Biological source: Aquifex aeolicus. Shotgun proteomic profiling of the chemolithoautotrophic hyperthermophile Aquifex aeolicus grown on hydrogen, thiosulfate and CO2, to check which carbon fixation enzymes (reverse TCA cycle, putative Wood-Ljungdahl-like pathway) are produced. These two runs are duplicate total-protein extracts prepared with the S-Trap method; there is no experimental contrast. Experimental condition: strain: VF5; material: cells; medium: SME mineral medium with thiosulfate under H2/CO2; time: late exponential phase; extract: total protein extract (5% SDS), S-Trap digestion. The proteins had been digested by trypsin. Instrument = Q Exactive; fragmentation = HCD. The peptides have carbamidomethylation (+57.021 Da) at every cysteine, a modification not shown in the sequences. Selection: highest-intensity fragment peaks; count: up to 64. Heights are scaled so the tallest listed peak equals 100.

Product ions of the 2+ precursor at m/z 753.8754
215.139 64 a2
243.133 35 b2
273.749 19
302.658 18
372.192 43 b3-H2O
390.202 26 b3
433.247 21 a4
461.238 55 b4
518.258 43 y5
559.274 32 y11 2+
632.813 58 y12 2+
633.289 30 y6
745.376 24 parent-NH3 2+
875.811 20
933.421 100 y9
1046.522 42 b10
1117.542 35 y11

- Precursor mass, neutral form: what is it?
  1505.736 Da, where the mass equals 2 times (m/z − 1.00728).

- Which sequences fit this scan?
  EIFAIGDKDGENAK
Estimated probability: 99%

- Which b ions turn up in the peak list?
  b2, b3, b4 and b10.

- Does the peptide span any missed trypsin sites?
  Yes: after K8 (1 in all).